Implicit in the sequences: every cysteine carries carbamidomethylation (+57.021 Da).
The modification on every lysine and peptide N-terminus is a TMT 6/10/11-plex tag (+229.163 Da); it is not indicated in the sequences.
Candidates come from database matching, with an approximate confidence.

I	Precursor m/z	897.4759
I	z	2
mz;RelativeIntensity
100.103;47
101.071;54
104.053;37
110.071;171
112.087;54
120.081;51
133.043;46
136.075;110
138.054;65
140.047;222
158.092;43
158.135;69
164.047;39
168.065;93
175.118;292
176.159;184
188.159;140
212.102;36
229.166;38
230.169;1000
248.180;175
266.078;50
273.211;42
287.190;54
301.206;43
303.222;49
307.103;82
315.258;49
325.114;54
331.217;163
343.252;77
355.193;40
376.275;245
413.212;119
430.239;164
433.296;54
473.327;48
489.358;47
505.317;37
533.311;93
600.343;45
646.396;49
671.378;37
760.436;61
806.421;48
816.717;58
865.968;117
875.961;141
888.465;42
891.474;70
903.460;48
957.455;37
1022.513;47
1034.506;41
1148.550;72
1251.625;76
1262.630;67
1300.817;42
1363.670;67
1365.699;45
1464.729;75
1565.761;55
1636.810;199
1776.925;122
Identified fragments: [(230.169, "intact tag"), (175.118, "y(1)"), (430.239, "y(4)"), (331.217, "b(1)"), (413.212, "y(4)-NH3"), (533.311, "b(3)"), (1251.625, "b(10)"), (1148.550, "y(11)"), (891.474, "b(6)"), (760.436, "b(5)"), (112.087, "imm R-NH3"), (646.396, "b(4)"), (303.222, "a(1)"), (903.460, "y(9)"), (1022.513, "b(7)"), (600.343, "y(6)"), (158.092, "y(1)-NH3"), (888.465, "prec-H2O^2"), (1034.506, "y(10)"), (505.317, "a(3)"), (671.378, "y(7)"), (104.053, "imm M")]
What it could be: {"TTTLNMMTAGIPASR": 0.99}
PTMs: only the fixed ones; Error: -0.3 ppm; Organism: Nematostella vectensis; Order not fixed by the main ion series: P12-S14

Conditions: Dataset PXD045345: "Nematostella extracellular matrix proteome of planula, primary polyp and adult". Species: Nematostella vectensis. Conditions of this sample: material: decellularized mesoglea (extracellular matrix). Digested with trypsin. Recorded on Q Exactive.